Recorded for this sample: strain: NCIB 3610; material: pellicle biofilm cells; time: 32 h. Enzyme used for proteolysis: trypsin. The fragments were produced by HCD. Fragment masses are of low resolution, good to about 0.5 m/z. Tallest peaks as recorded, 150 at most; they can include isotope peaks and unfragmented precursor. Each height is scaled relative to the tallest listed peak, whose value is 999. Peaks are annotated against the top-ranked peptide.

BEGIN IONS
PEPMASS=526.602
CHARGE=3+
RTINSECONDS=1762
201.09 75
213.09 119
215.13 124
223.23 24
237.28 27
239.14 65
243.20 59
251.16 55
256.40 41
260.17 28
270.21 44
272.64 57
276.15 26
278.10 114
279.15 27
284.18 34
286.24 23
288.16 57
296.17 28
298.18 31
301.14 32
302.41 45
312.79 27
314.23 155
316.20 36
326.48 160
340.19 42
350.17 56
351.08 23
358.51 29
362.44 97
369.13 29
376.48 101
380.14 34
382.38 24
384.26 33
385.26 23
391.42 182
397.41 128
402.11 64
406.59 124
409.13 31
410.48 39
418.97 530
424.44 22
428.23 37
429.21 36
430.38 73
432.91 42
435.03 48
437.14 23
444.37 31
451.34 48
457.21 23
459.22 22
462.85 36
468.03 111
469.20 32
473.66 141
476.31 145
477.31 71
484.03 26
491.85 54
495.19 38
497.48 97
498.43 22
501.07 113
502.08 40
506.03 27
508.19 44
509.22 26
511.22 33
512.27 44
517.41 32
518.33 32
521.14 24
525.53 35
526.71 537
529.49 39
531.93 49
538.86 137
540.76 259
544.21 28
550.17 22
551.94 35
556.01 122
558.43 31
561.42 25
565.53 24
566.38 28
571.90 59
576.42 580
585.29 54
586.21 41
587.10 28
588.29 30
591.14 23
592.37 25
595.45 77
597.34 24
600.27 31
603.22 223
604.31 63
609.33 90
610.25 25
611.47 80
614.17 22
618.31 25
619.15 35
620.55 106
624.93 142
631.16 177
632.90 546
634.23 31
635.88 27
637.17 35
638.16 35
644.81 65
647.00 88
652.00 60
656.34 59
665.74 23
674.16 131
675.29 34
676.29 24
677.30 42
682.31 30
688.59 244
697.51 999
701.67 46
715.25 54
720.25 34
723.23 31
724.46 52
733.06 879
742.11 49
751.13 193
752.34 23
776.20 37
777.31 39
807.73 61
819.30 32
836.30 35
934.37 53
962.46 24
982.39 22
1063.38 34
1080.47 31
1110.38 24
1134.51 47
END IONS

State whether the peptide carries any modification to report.
None.

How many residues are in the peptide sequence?
Residues: 13.

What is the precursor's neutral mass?
It comes to 1576.784 Da, via (m/z − 1.00728) × 3.

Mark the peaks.
y11++ at 697.51, y12++ at 733.06, y9++ at 576.42, y10++ at 632.90, y6++ at 418.97, y8++ at 540.76, y7++ at 476.31, b6-H2O at 609.33, y8 at 1080.47, b6-H2O isotope at 610.25

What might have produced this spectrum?
LAEIAEDYEVNRR (0.99)

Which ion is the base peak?
Identity of m/z 697.51: y11++ - the last 11 residues (EIAEDYEVNRR), charge 2+.

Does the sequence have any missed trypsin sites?
Uncut after R12; total 1.

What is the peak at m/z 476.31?
For m/z 476.31, the assignment is y7++: the last 7 residues (DYEVNRR), charge 2+.